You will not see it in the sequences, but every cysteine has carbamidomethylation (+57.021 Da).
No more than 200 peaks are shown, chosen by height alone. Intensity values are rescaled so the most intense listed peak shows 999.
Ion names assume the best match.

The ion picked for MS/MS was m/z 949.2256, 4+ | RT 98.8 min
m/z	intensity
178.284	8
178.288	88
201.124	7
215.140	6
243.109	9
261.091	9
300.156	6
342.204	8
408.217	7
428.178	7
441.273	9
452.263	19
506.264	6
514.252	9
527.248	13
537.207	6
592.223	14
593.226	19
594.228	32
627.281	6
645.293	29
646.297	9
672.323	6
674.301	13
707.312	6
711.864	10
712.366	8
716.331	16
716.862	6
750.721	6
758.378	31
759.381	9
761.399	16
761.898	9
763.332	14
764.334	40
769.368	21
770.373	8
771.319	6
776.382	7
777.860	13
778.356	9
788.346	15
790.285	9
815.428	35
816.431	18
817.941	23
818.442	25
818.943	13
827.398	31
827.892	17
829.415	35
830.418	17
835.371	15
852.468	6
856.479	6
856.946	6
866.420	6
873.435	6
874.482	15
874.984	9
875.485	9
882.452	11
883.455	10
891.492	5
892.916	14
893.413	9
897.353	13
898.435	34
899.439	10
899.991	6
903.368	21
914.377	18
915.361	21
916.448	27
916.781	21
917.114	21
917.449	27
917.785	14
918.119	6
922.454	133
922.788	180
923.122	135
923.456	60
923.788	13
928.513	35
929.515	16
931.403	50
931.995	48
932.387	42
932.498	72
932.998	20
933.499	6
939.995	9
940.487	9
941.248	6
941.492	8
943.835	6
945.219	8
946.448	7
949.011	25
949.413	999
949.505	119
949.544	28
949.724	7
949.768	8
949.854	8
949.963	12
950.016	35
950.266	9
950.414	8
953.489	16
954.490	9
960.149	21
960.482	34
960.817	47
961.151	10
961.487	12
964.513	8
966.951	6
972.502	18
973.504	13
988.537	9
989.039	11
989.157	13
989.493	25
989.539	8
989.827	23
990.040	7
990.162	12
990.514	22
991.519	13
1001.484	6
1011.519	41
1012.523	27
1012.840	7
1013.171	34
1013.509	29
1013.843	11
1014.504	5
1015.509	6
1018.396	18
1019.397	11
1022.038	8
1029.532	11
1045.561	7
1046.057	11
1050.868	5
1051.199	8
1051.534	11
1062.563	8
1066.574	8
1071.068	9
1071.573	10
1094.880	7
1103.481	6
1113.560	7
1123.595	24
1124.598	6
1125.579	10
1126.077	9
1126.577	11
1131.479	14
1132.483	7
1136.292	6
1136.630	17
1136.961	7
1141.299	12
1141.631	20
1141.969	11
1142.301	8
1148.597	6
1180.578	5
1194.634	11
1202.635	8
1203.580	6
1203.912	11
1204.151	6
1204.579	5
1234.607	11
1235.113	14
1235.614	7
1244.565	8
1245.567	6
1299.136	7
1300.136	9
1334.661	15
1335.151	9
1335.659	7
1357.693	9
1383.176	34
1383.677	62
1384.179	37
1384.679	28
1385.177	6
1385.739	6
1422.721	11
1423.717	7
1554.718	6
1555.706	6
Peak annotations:
* 922.788 = y25+++ iso1
* 923.122 = y25+++ iso2
* 922.454 = y25+++
* 932.498 = y18++ iso1
* 1383.677 = y25++ iso1
* 923.456 = y25+++ iso3
* 931.995 = y18++
* 960.817 = y26+++ iso2
* 1011.519 = b10-H2O
* 1384.179 = y25++ iso2
* 829.415 = b8
* 960.482 = y26+++ iso1
* 898.435 = b9-H2O
* 1383.176 = y25++
* 758.378 = b7
* 645.293 = b6
* 1384.679 = y25++ iso3
* 917.449 = b9 iso1
* 916.448 = b9
* 1012.523 = b10-H2O iso1
* 989.493 = y27+++ iso1
* 818.442 = y16++ iso1
* 1123.595 = y11
* 817.941 = y16++
* 989.827 = y27+++ iso2
* 769.368 = y7
* 960.149 = y26+++
* 932.998 = y18++ iso2
* 452.263 = y4
* 830.418 = b8 iso1
* 761.399 = y15++
* 953.489 = y9
* 1334.661 = y24++
* 874.482 = y17++
* 1235.113 = y22++ iso1
* 818.943 = y16++ iso2
* 989.157 = y27+++
* 990.162 = y27+++ iso3
* 1422.721 = y14
* 1126.577 = y21++ iso2
* 1046.057 = y20++ iso1
* 1029.532 = b10
* 1194.634 = y12
* 882.452 = y8
* 989.039 = y19++ iso1
* 1234.607 = y22++
* 883.455 = y8 iso1
* 961.151 = y26+++ iso3
* 899.439 = b9-H2O iso1
* 1125.579 = y21++
* 711.864 = y14++
* 759.381 = b7 iso1
* 954.490 = y9 iso1
* 875.485 = y17++ iso2
* 1126.077 = y21++ iso1
* 514.252 = b5
* 874.984 = y17++ iso1
* 243.109 = int NAG
* 441.273 = int DILV
* 988.537 = y19++
* 761.898 = y15++ iso1
* 790.285 = int PAEW[+31.9898]CN
* 646.297 = b6 iso1
* 989.539 = y19++ iso2
* 770.373 = y7 iso1
* 1066.574 = y10
* 712.366 = y14++ iso1
* 342.204 = int IDI
* 990.040 = y19++ iso3
* 1045.561 = y20++
* 1235.614 = y22++ iso2
* 1423.717 = y14 iso1
* 1012.840 = y28+++
* 1299.136 = y23++
* 1124.598 = y11 iso1
* 866.420 = y23+++
* 933.499 = y18++ iso3
* 750.721 = y21+++
* 627.281 = b6-H2O
Proposed peptides:
1) AAIEEMLASLPAEW[+31.9898]CNIDILVNNAGLALGMEPAHK: 0.90
PTMs: dioxidation on W14
Chemical formula: C165H265N43O53S3
Backbone bonds with an ion: 24 of 34
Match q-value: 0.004
Protein: NADP-dependent 3-hydroxy acid dehydrogenase YdfG (ydfG, Q8X505)
Protein positions: 59-93
Taxon: Escherichia coli
Precursor neutral mass: 3792.873 Da
Residues whose order the peaks leave open: A1-E5, G29-E31, P32-K35

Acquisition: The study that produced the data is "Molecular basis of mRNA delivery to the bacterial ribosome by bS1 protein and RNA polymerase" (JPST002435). The sample was sourced from Escherichia coli. The sample: fraction: peptide SEC fraction 5. The digesting enzyme was trypsin. Mass spectrometer Orbitrap Fusion Lumos, fragmentation HCD.